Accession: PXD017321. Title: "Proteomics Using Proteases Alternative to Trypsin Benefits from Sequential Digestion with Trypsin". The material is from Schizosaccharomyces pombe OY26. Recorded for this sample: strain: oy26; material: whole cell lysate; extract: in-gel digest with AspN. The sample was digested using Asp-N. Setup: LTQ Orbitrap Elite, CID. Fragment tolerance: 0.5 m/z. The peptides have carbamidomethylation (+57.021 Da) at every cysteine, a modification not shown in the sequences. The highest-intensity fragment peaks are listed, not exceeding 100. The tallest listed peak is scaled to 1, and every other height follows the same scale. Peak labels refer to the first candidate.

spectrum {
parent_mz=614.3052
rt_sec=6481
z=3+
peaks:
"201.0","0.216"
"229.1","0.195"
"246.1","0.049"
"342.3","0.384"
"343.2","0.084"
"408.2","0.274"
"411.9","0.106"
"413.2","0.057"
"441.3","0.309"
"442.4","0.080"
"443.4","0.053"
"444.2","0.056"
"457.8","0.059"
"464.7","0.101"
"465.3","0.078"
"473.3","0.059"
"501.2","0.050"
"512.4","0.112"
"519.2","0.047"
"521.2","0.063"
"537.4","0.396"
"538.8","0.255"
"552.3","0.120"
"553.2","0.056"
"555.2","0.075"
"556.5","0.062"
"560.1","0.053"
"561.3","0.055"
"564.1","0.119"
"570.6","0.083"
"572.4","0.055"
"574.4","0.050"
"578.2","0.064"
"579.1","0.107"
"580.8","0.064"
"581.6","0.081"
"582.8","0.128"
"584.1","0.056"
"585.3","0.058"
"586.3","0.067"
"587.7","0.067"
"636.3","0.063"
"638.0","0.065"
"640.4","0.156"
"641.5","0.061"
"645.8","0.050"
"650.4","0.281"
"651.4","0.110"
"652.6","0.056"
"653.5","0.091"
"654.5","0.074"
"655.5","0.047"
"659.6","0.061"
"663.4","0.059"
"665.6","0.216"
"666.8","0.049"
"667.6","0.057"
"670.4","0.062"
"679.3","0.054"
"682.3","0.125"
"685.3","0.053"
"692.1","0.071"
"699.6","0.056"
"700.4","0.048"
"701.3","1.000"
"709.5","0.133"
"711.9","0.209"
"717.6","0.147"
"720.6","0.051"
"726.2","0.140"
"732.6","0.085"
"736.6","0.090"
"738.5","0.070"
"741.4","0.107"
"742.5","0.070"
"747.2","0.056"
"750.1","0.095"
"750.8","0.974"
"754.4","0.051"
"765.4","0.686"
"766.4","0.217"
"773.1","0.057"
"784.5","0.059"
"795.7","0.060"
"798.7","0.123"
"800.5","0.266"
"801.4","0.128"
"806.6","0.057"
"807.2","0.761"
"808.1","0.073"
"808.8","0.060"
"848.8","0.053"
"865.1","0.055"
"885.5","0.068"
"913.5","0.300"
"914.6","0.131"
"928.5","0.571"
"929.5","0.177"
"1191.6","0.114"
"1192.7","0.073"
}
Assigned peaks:
ion	m/z
y12^2+	701.3
y13^2+	750.8
y14^2+	807.2
y7	765.4
y8	928.5
y5	537.4
b3	342.3
b4	441.3
b8	913.5
y6	650.4
y4	408.2
b7	800.5
b9^2+	538.8
y7 isotope	766.4
y11^2+	665.6
b2	229.1
y8 isotope	929.5
b6	640.4
b12^2+	717.6
b8 isotope	914.6
b7 isotope	801.4
b10	1191.6
b5	512.4
y6 isotope	651.4
y13-18^2+	741.4
y8^2+	464.7
b4 isotope	442.4
b10 isotope	1192.7
b6 isotope	641.5
y5-18	519.2
First choice: DLLVAQCLYDLESSSK, confident
Formula: C79H129N19O29S
Calculated monoisotopic mass: 1839.8924 Da
Precursor error: +0.7 ppm
Cleavages seen: 11 of 15
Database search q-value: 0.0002
From protein: Small ribosomal subunit protein eS7 (rps7, Q10101)
Neutral mass: 1839.894 Da
Residues the ladder does not order: D1-L2, S13-K16